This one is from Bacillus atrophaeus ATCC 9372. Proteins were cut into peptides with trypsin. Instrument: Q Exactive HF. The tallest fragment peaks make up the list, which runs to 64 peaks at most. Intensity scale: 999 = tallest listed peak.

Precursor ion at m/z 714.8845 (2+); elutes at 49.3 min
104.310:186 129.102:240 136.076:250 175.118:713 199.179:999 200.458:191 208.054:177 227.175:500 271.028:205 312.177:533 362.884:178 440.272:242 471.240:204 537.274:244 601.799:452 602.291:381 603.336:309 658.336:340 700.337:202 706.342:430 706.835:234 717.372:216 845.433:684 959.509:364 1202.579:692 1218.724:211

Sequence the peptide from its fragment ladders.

The neutral mass is 1427.754 Da for the 2+ precursor at m/z 714.8845.

The y ladder begins at 19.018 (water plus a proton) and is read from the C-terminus:
y1 175.118: +156.100 = R
y2 312.177: +137.059 = H
y3 440.272: +128.095 = K
y4 603.336: +163.064 = Y
y5 717.372: +114.036 = N
y6 845.433: +128.061 = Q
y 1202.579: +357.146 = an unassigned stretch
Last y ion to MH+: 226.18 = a gap consistent with L/I + L/I

The b series goes from the N-terminus, and its starting value is a proton (1.007):
b2 227.175: +226.168 = a gap consistent with L/I + L/I
b4 471.240: +244.065 = possibly D + E (order not shown)

From b 471.240, y 845.433 and the neutral mass: 113.10 = L/I

Together the steps give <gap 226.168><gap 244.065>LQNYKHR, with each open stretch written as its mass. Mass does not tell L from I, so L stands for either.

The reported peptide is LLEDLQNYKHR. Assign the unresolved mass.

LL accounts for the 226.168 gap (calc. 226.168).
ED accounts for the 244.065 gap (calc. 244.070).
Calculated mass 1427.752 Da; observed 1427.754 Da.

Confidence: 99%
Assignments: 136.08 imm Y | 175.12 y1 | 199.18 a2 | 227.18 b2 | 312.18 y2 | 440.27 y3 | 471.24 b4 | 537.27 y8++ | 601.80 y9++ | 603.34 y4 | 658.34 y10++ | 700.34 y5-NH3 | 717.37 y5 | 845.43 y6 | 1202.58 y9